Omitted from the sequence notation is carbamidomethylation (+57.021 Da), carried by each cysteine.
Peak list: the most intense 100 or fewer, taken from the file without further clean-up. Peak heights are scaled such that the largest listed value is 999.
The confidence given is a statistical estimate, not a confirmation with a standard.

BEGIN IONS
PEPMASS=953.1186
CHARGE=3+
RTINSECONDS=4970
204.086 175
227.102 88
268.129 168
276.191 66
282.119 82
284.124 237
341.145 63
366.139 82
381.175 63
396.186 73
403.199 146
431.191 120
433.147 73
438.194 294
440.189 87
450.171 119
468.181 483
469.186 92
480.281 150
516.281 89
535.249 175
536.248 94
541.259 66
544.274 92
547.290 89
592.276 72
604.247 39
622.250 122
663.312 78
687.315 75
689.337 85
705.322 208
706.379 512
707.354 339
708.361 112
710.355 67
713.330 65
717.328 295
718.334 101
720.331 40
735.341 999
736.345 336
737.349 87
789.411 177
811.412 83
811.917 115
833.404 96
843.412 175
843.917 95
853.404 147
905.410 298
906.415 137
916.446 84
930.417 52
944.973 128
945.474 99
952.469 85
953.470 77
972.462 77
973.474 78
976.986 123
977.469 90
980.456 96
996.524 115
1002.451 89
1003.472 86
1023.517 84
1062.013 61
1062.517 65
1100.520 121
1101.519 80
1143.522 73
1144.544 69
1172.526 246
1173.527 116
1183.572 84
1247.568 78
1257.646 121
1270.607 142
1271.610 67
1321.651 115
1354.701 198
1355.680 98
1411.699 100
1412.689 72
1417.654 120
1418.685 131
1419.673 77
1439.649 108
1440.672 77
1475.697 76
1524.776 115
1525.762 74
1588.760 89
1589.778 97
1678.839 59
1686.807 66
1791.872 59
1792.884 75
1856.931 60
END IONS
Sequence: no reliable match

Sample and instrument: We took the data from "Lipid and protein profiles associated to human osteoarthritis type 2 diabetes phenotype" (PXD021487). The sample was taken from Homo sapiens. Cartilage proteins digested with trypsin; peptides trapped and separated on a PepMap C18 nano column (180 min acetonitrile gradient), Q Exactive positive mode DDA top-10; label-free quantification in Proteome Discoverer 2.2. Sample conditions: material: cartilage tissue; clinical group: osteoarthritis; extract: tryptic peptide digest. Protease used: trypsin. Spectra were acquired by HCD fragmentation; the instrument was Q Exactive.